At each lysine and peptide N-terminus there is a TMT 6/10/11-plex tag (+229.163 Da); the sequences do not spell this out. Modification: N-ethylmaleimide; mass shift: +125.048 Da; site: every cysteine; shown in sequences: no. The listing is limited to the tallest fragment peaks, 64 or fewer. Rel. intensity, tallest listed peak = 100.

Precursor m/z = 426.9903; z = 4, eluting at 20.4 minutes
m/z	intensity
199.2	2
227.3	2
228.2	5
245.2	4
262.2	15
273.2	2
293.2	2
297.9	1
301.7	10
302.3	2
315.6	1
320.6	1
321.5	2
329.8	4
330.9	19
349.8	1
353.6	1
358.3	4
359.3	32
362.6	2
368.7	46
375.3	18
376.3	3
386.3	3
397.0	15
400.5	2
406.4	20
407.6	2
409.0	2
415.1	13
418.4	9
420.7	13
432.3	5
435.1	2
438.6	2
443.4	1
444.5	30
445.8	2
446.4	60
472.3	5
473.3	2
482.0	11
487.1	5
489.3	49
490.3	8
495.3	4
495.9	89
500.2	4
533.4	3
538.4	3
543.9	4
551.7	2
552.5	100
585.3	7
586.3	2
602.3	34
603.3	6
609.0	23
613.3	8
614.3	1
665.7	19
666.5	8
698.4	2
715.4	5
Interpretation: TDGHNHVIINLSR (0.99)
Modified residues: only the fixed ones
Precursor error: +3.0 ppm
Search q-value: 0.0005
Protein match: Exostosin-like 3 (Extl3, Q9WVL6)
Measured neutral mass: 1703.932 Da
Annotation:
262.2 → y2
301.7 → y5(2+)
330.9 → b7(3+)
375.3 → y3
376.3 → y3 M+1
406.4 → b9(3+)
420.7 → y11(3+)
444.5 → b10(3+)
446.4 → b6(2+)
482.0 → b11(3+)
489.3 → y4
490.3 → y4 M+1
495.9 → b7(2+)
533.4 → y9(2+)
552.5 → b8(2+)
602.3 → y5
603.3 → y5 M+1
609.0 → b9(2+)
665.7 → b10(2+)
715.4 → y6

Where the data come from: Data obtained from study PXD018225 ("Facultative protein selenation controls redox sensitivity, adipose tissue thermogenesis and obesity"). The origin of the sample is Mus musculus. Proteins were cut into peptides with trypsin. Tandem mass spectra were obtained on LTQ Orbitrap Velos by means of CID fragmentation. Low-resolution MS/MS; allow 0.5 m/z on fragment masses.